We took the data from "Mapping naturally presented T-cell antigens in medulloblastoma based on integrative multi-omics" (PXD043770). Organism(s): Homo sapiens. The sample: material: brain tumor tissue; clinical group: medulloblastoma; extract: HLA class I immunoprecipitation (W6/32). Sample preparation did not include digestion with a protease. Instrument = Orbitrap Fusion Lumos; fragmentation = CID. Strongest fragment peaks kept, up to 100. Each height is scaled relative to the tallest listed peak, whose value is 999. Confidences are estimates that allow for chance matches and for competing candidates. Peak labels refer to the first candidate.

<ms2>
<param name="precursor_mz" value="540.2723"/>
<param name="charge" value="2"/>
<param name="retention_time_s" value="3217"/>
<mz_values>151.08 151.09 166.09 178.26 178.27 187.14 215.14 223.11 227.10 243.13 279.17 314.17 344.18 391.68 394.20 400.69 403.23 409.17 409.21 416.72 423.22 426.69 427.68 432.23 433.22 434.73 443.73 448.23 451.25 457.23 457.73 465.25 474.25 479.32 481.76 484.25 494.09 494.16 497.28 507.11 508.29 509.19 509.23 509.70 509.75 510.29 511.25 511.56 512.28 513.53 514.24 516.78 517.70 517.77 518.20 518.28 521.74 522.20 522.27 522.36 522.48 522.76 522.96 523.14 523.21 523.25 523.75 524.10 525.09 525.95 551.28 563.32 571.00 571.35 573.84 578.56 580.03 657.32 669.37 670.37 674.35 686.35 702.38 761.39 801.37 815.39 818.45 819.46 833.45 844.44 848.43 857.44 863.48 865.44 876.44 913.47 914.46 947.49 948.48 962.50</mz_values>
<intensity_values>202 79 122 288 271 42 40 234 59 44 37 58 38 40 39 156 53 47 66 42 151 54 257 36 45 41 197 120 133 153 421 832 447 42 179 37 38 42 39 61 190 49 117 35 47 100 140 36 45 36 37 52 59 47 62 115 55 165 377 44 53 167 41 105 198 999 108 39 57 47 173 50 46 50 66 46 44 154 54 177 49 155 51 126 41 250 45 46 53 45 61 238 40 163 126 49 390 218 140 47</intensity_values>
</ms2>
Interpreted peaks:
166.09: y1
215.14: a2
223.11: y2
243.13: b2
344.18: b3
423.22: y4
511.25: b5-H2O
551.28: y5
657.32: b6
857.44: b8
914.46: b9
Proposed sequence: IETGQQTVGF
Estimated probability: 90%
Modified residues: none | Formula: C47H74N12O17 | Calculated mass: 1078.5295 Da | Precursor mass error: +0.5 ppm | From protein: Guanine nucleotide-binding protein G(I)/G(S)/G(T) subunit beta-2 (GNB2, P62879) | Protein positions: 171-180 | Organism: Homo sapiens | Neutral mass: 1078.530 Da | Order not shown by the fragments: I1-E2, G4-Q5, T7-V8